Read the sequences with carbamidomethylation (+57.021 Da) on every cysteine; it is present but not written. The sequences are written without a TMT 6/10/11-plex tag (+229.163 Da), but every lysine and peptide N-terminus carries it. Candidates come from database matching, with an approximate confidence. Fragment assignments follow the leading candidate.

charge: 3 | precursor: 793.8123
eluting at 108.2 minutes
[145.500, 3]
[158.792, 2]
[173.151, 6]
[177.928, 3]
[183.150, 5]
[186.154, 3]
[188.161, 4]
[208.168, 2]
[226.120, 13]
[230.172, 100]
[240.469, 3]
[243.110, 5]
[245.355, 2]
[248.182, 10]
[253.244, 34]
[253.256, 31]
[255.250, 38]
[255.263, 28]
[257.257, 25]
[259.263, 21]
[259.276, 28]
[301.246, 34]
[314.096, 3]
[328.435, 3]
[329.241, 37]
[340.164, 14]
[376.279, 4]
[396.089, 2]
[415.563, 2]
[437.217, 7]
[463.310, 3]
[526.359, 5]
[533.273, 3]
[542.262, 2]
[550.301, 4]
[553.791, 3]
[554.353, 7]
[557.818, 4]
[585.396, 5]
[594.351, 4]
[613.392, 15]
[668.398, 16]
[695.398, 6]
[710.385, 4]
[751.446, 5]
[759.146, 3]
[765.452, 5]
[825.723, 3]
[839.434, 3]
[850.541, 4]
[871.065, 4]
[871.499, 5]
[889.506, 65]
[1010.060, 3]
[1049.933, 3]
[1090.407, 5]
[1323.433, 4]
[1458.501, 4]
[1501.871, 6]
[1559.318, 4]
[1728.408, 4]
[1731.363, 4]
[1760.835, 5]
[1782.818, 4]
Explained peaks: y1 376.279, y2 463.310, y3 594.351, y4 695.398, y6 889.506, y10 1501.871, y10(2+) 751.446, b1 329.241, b3 554.353, b4 668.398, b5 765.452, y6-18 871.499, a1 301.246, a3 526.359, int(PQN) 340.164, int(PQNP) 437.217, int(PQNPI) 550.301, int(PSAK) 613.392, intact tag 230.172
Candidate sequences:
1) VPQNPIPSAKPPTMSK, 0.99
Modified residues: only the fixed ones
Precursor error: +7.8 ppm
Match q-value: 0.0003
From protein: Large ribosomal subunit protein uL16m (MGAL_10B023584, A0A8B6FBJ4)
Location: 57-72
Order not shown by the fragments: P2-Q3, P7-K10

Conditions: Taxonomy: Mytilus galloprovincialis. Sample conditions: material: oocytes; multiplexed conditions: seawater control, DMSO 1.5 M, ethylene glycol 1.5 M, each cryoprotectant with flash freezing or monitored slow freezing; fraction: 8. Digestion: trypsin. The spectra were recorded on LTQ Orbitrap Elite.